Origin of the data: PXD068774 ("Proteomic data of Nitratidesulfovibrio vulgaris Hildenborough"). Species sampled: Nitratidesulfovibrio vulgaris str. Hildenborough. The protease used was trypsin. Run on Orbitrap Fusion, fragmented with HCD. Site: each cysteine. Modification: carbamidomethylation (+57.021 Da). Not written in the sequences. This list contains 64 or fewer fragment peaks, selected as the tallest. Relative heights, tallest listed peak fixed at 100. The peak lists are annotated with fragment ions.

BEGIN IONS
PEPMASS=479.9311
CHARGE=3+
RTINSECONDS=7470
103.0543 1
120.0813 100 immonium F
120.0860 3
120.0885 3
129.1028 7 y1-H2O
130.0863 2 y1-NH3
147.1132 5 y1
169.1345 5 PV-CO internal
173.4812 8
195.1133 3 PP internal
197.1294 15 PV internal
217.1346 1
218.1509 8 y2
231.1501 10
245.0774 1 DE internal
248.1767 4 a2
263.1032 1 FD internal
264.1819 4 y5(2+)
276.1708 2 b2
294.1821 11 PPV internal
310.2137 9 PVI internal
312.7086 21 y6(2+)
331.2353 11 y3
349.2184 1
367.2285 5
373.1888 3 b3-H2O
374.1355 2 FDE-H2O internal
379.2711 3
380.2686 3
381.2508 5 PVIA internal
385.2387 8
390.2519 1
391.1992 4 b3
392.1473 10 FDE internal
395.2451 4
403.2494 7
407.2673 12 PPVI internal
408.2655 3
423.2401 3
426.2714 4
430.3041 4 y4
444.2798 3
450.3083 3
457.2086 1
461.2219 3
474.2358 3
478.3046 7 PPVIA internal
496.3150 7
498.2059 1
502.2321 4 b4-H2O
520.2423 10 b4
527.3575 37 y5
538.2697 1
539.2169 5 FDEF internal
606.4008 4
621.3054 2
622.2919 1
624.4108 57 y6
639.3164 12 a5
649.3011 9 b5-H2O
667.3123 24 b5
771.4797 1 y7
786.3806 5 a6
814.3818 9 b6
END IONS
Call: KFDEFFPPVIAK (confidence 99%)
Chemical formula: C72H104N14O17 | Precursor mass error: +0.8 ppm | Explained intensity: 81% | Backbone bonds with an ion: 10 of 11 | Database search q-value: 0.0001 | From protein: Sulfite reductase, dissimilatory-type subunit beta (dsvB, P45575) | Species: Nitratidesulfovibrio vulgaris